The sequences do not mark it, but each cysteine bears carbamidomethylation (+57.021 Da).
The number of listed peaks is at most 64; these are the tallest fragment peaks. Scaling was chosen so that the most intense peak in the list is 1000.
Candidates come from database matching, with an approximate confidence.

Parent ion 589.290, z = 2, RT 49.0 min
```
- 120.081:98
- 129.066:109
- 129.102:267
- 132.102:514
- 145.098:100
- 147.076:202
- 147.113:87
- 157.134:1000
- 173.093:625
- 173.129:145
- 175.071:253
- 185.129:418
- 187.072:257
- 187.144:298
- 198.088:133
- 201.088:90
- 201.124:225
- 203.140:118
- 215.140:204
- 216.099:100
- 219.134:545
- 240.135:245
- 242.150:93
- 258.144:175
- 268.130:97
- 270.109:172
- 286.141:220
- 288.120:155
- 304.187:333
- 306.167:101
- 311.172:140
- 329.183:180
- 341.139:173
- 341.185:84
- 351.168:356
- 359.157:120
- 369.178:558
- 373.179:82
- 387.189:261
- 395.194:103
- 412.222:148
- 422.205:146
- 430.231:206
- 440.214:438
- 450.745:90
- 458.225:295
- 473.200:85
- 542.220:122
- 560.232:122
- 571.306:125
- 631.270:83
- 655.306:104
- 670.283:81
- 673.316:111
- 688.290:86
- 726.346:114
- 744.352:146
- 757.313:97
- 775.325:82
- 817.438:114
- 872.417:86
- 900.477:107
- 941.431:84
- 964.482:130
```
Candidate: AIGSASEGAQSSL (confidence 0.99)
Theoretical neutral mass: 1176.5622 Da
Share of listed intensity explained: 38%
Backbone bonds with an ion: 8 of 12
Ion assignments:
```
- 120.081:98 (?)
- 129.066:109 (?)
- 129.102:267 (?)
- 132.102:514 (y1)
- 145.098:100 (?)
- 147.076:202 (?)
- 147.113:87 (?)
- 157.134:1000 (a2)
- 173.093:625 (?)
- 173.129:145 (?)
- 175.071:253 (?)
- 185.129:418 (b2)
- 187.072:257 (?)
- 187.144:298 (?)
- 198.088:133 (internal GSA-H2O)
- 201.088:90 (?)
- 201.124:225 (y2-H2O)
- 203.140:118 (?)
- 215.140:204 (?)
- 216.099:100 (internal GSA)
- 219.134:545 (y2)
- 240.135:245 (internal IGS-H2O)
- 242.150:93 (b3)
- 258.144:175 (internal IGS)
- 268.130:97 (?)
- 270.109:172 (internal ASE-H2O)
- 286.141:220 (?)
- 288.120:155 (internal ASE)
- 304.187:333 (?)
- 306.167:101 (y3)
- 311.172:140 (b4-H2O)
- 329.183:180 (b4)
- 341.139:173 (?)
- 341.185:84 (?)
- 351.168:356 (?)
- 359.157:120 (?)
- 369.178:558 (?)
- 373.179:82 (?)
- 387.189:261 (?)
- 395.194:103 (?)
- 412.222:148 (?)
- 422.205:146 (?)
- 430.231:206 (?)
- 440.214:438 (?)
- 450.745:90 (?)
- 458.225:295 (?)
- 473.200:85 (?)
- 542.220:122 (?)
- 560.232:122 (?)
- 571.306:125 (?)
- 631.270:83 (?)
- 655.306:104 (b8-H2O)
- 670.283:81 (?)
- 673.316:111 (b8)
- 688.290:86 (?)
- 726.346:114 (b9-H2O)
- 744.352:146 (b9)
- 757.313:97 (?)
- 775.325:82 (?)
- 817.438:114 (?)
- 872.417:86 (b10)
- 900.477:107 (?)
- 941.431:84 (b11-H2O)
- 964.482:130 (?)
```

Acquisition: Source species: Danio rerio. Sample conditions: material: gut; genotype: wild type. The protease used was trypsin. Data were collected with HCD fragmentation on Orbitrap Exploris 480.